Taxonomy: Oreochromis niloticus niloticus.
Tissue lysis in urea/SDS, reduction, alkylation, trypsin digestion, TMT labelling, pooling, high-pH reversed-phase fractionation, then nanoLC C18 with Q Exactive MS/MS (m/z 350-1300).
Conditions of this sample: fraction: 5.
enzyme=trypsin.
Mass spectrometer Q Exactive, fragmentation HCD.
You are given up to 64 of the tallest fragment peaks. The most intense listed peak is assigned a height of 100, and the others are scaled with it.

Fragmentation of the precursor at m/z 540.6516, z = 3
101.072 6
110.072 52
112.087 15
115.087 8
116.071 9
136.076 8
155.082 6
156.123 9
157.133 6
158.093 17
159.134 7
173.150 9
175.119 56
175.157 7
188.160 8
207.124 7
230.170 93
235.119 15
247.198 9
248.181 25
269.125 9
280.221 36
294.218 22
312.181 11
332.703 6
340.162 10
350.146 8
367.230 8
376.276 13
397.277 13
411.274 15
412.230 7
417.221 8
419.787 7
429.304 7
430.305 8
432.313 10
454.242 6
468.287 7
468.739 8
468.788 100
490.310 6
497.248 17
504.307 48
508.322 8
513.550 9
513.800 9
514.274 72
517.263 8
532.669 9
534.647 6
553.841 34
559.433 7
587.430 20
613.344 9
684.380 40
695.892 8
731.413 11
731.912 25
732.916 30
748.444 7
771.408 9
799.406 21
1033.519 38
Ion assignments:
175.119 → y1 +R
417.221 → y5
514.274 → y6 +P
613.344 → y7 +V
684.380 → y8 +A
799.406 → y9 +D
468.739 → y10++ +H
1033.519 → y11 +P
517.263 → y11++
587.430 → b1 +[TMT6plex]-K[TMT6plex]
294.218 → b1++
411.274 → b3++ +PH
468.788 → b4++ +D
504.307 → b5++ +A
553.841 → b6++ +V
158.093 → y1-NH3
497.248 → y6-NH3
559.433 → a1
534.647 → parent-H2O+++
155.082 → int PG
207.124 → int PH-CO
235.119 → int PH
269.125 → int PGGG
340.162 → int PGGGA
350.146 → int PHD
110.072 → Imm-H
112.087 → Imm-R-NH3
230.170 → cleaved tag
Interpretation: [TMT6plex]-K[TMT6plex]PHDAVPGGGAR
Assignment confidence: 0.99
Formula: C65[13C]8H120N20[15N]2O19
Theoretical neutral mass: 1618.9309 Da
Precursor mass error: +1.3 ppm
Cleavages seen: 8 of 11
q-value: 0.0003
From protein: Lipid scramblase CLPTM1L (CLPTM1L, I3J3S1)
Taxon: Oreochromis niloticus
Stretches of unproven order: G8-A11